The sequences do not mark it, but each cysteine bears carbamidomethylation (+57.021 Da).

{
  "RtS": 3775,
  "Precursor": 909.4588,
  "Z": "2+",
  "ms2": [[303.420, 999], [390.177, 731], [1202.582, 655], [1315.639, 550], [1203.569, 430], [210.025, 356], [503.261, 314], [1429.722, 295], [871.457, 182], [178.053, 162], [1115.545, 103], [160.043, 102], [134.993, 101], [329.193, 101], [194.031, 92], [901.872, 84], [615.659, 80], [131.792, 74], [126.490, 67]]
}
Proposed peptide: NFQILSEDGGLSEVGPR (fairly high)
Modifications: none | Formula: C78H124N22O28 | Calculated mass: 1816.8955 Da | Error: +4.1 ppm | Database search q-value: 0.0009 | From protein: Ribosome biogenesis protein BRX1 homolog (Dvir\GJ12560, B4LBQ6) | Location: 206-222 | Species: Drosophila virilis | Order not fixed by the main ion series: N1-Q3, E7-D8, G9-V14, G15-R17
Peak annotations: 329.193 -> y3, 390.177 -> b3, 503.261 -> b4, 871.457 -> y9, 1115.545 -> y11, 1202.582 -> y12, 1315.639 -> y13

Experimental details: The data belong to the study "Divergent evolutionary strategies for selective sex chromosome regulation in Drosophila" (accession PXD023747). organism=Drosophila virilis. Experimental condition: treatment: FLAG-only control pull-down; extract: anti-FLAG affinity purification, on-bead tryptic digest. The protein sample was treated with trypsin for digestion. The measurements used Q Exactive HF as the mass spectrometer and HCD for fragmentation.